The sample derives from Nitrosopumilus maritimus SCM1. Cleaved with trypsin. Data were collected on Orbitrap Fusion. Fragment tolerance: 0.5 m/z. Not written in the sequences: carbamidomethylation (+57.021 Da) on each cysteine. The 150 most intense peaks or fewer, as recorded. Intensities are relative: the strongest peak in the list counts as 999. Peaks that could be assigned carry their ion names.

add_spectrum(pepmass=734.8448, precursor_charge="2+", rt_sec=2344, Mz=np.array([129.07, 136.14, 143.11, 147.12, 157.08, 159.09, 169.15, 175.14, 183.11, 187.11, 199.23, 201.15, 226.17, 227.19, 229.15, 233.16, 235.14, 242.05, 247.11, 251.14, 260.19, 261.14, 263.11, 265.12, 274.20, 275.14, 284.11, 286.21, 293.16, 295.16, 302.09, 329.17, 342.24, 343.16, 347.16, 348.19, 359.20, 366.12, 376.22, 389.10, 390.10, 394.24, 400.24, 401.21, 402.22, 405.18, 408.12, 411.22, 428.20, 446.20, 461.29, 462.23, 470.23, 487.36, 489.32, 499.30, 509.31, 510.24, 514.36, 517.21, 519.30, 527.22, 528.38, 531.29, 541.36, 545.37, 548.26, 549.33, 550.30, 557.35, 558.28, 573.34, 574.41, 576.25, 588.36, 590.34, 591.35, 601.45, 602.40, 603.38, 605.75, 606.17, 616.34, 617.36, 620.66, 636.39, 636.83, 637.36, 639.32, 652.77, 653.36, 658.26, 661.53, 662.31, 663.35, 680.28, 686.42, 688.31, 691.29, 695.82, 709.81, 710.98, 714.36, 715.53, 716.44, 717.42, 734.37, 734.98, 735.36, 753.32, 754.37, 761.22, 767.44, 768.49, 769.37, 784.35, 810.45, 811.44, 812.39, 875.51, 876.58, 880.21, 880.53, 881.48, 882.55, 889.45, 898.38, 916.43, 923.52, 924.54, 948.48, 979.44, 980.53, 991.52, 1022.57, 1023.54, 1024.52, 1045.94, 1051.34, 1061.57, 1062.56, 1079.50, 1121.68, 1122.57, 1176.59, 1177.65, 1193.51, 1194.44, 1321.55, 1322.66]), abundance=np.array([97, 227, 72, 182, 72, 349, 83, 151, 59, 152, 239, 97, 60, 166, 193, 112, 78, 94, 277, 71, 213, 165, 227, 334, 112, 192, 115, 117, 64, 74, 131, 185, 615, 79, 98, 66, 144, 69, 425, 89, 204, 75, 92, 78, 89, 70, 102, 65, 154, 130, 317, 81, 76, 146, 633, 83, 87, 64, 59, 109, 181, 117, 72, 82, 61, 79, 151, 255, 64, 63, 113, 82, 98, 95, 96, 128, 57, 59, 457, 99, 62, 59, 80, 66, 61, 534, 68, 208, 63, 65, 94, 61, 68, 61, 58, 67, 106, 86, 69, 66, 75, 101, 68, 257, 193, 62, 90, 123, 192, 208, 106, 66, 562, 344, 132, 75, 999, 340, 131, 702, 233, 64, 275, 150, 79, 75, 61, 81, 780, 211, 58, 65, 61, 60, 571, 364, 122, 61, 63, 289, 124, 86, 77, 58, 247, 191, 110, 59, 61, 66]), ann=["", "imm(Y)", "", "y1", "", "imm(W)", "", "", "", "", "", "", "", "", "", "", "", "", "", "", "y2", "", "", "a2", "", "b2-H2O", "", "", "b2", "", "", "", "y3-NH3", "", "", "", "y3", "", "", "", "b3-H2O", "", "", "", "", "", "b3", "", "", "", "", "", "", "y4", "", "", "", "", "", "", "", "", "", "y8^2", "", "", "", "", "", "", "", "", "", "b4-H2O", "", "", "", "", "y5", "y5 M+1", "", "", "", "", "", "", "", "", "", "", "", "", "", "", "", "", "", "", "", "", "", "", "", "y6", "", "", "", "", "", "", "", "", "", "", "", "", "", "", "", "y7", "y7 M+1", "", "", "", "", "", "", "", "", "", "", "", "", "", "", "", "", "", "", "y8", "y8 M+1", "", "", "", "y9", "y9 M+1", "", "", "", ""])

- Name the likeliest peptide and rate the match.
  EYDWCIDQVLK - 99%

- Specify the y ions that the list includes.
  y1, y2, y3, y4, y5, y6, y7, y8 and y9.